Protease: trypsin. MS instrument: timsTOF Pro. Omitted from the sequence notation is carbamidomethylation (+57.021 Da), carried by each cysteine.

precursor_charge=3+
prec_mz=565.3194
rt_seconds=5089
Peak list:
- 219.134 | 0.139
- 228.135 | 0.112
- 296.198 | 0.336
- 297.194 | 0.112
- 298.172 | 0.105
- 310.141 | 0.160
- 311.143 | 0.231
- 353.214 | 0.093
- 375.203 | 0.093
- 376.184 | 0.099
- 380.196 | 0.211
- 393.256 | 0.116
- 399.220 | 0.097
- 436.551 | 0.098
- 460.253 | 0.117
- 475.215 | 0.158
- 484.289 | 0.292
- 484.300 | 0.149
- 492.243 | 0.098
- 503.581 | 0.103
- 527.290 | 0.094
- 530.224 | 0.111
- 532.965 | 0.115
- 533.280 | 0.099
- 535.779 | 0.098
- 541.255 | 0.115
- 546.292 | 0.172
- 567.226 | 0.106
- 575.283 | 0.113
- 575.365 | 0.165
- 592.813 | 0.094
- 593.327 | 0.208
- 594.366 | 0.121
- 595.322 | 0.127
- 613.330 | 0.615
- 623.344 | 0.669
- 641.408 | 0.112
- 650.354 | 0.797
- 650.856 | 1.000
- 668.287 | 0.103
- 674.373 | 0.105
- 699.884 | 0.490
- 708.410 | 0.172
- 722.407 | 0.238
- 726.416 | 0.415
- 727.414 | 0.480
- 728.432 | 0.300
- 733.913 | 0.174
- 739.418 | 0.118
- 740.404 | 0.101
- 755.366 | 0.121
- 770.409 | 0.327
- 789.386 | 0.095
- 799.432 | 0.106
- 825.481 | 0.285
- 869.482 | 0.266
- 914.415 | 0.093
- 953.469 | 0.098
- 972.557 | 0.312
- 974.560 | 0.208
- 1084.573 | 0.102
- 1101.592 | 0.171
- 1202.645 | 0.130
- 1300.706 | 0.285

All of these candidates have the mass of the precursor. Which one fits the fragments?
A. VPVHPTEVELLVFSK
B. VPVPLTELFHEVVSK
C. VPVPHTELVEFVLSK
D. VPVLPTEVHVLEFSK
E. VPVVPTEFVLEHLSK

It's E: VPVVPTEFVLEHLSK.

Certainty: 99%
Marked peaks:
| m/z | ion |
|---|---|
| 296.198 | b(3) |
| 380.196 | int. LEH |
| 484.289 | y(4) |
| 575.365 | b(6)-H2O |
| 592.813 | y(10)-H2O 2+ |
| 595.322 | y(5)-H2O |
| 613.330 | y(5) |
| 623.344 | int. PVVPTE |
| 650.354 | y(11) 2+ |
| 650.856 | y(11) 2+ 13C |
| 674.373 | b(12) 2+ |
| 699.884 | y(12) 2+ |
| 708.410 | y(6)-H2O |
| 722.407 | b(7) |
| 726.416 | y(6) |
| 740.404 | y(13)-H2O 2+ |
| 825.481 | y(7) |
| 869.482 | b(8) |
| 972.557 | y(8) |
| 1084.573 | y(9)-NH3 |
| 1101.592 | y(9) |
| 1202.645 | y(10) |